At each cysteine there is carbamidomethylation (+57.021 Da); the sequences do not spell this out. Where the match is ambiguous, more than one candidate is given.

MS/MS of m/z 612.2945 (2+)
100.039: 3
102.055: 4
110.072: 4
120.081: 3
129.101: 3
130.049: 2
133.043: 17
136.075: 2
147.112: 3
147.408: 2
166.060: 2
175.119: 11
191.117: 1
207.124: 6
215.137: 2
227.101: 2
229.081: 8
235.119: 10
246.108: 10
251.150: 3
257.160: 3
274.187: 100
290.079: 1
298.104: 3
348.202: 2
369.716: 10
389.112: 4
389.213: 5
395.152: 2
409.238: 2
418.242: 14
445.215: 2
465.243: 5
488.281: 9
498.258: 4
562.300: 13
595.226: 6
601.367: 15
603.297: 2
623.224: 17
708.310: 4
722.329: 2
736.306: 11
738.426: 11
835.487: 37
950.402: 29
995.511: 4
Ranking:
1. [Acetyl]-GECPHLVDVR - 99%
Modifications: acetylation on the N-terminus
Chemical formula: C51H82N16O17S
Mass error: -1.6 ppm
Matched intensity: 81%
Bonds covered: 9 of 9
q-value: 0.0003
Measured neutral mass: 1222.574 Da
Interpreted peaks: y2 = 274.187, b8 = 950.402, b5 = 623.224, Imm-C(cam) = 133.043, y5 = 601.367, y7(2+) = 418.242, internal-PHLVD = 562.300, y1 = 175.119, y6 = 738.426, b6 = 736.306, y6(2+) = 369.716, internal-PH = 235.119, y4 = 488.281, b2 = 229.081, a5 = 595.226, internal-PH-CO = 207.124, internal-HLVD = 465.243, y3 = 389.213, a6 = 708.310, Imm-H = 110.072, y8(2+) = 498.258, b3 = 389.112, Imm-E = 102.055, y8 = 995.511, y2-NH3 = 257.160, b1 = 100.039, internal-HL = 251.150, internal-CPH = 395.152, internal-PHL = 348.202, y7-H2O(2+) = 409.238, internal-EC = 290.079

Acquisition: Synthetic tryptic peptides representing human proteins were made in pools of about 1,000 peptides and measured by LC-MS/MS. Runs differ by peptide pool and by fragmentation method (HCD, CID, ETD, EThCD), to build a spectral library for deep-learning spectrum prediction. Sample details: run type: standard; material: synthetic tryptic peptide pool. Which instrument and fragmentation? Orbitrap Fusion ETD and HCD. The sample consists of synthetic peptides.